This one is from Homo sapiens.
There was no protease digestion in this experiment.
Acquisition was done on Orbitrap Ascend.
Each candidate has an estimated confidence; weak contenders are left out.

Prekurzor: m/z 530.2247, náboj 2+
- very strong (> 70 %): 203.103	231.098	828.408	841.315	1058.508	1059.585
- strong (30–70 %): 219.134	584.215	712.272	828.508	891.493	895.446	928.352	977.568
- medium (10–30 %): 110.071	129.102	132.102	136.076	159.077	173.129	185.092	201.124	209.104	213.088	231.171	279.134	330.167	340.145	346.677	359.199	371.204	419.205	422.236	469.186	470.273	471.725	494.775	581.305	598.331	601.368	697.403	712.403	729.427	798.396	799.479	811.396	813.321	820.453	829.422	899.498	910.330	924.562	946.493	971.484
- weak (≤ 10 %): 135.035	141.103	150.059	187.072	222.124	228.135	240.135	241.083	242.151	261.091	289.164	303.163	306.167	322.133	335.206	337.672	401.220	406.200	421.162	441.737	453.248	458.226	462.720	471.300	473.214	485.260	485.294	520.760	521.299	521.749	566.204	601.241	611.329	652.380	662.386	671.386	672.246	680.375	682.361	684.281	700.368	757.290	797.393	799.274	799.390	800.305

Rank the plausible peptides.
HAMEDQESL - 99%

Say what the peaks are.
110.071 -> imm(H) | 132.102 -> y1 | 201.124 -> y2-H2O | 209.104 -> b2 | 219.134 -> y2 | 322.133 -> b3-H2O | 330.167 -> y3-H2O | 340.145 -> b3 | 421.162 -> b7++ | 458.226 -> y4-H2O | 469.186 -> b4 | 566.204 -> b5-H2O | 584.215 -> b5 | 684.281 -> a6 | 712.272 -> b6 | 813.321 -> a7 | 841.315 -> b7 | 910.330 -> b8-H2O | 928.352 -> b8